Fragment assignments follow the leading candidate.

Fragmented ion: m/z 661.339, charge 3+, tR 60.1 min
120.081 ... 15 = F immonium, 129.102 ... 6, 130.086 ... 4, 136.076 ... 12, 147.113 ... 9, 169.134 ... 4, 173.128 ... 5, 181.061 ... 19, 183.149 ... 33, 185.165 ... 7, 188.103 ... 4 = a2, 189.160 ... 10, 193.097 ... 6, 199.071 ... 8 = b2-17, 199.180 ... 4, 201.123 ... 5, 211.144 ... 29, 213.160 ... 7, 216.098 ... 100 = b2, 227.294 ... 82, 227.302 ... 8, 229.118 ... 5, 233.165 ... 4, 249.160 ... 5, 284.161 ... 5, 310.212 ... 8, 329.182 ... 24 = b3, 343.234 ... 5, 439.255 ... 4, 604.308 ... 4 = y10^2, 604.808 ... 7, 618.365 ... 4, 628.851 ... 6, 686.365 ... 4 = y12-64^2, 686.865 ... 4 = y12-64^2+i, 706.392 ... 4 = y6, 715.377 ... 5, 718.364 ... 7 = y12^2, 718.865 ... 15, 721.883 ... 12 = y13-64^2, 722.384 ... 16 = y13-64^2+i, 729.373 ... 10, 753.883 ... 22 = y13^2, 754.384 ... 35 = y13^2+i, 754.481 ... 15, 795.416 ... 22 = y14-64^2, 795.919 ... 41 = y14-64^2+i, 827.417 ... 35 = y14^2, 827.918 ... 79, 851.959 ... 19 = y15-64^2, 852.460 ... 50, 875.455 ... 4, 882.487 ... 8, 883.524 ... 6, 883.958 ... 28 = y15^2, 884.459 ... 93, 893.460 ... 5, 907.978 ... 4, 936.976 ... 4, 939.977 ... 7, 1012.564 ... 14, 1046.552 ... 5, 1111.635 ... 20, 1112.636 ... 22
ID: SQLFADLSREELTAVM(ox)R
Conf.: 90%
Also possible: n/a
Molecular formula: C84H140N24O29S | Calculated mass: 1980.9939 Da | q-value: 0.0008 | Specificity: one end was not made by the enzyme

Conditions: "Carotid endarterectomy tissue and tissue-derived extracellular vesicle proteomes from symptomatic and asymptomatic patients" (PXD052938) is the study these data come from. The biological material was derived from Homo sapiens. The proteins had been digested by trypsin. Fragment spectra were generated by HCD and measured on Orbitrap Exploris 480.